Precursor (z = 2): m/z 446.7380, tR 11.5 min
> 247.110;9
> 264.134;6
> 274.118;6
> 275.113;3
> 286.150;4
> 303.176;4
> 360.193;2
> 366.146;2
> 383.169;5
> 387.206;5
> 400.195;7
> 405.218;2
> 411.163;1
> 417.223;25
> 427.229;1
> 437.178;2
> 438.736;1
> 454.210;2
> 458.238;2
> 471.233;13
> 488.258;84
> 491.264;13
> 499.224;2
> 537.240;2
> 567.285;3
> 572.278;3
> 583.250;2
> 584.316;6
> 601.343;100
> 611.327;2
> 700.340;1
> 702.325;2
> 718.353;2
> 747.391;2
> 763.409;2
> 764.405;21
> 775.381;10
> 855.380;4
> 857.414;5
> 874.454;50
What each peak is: y(2) +QR (303.176), y(3) +N (417.223), y(4) +A (488.258), y(5) +L (601.343), y(6) +Y (764.405), b(3) +QYL (405.218), b(6) +ANQ (718.353), y(2)-NH3 (286.150), y(3)-NH3 (400.195), y(4)-NH3 (471.233), y(5)-NH3 (584.316), b(2)-H2O (274.118), b(3)-H2O (387.206), b(4)-H2O (458.238), b(5)-H2O (572.278), b(6)-H2O (700.340), a(2) (264.134), LANQ internal (427.229)
Possible identities:
1) QYLANQR [0.99]
Elemental formula: C38H61N13O12
Precursor mass error: +5.8 ppm
Cleavages seen: 6 of 6
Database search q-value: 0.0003
From protein: Large ribosomal subunit protein uL4 (rplD, A5FMY0)
Protein positions: 39-45
Stretches of unproven order: none

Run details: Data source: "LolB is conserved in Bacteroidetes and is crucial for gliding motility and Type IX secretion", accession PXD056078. Material from Flavobacterium johnsoniae was analysed. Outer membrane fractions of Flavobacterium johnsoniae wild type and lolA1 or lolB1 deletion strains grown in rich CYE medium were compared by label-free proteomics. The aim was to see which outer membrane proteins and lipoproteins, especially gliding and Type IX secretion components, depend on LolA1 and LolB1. Proteolytic enzyme: trypsin. The instrument used was timsTOF Pro.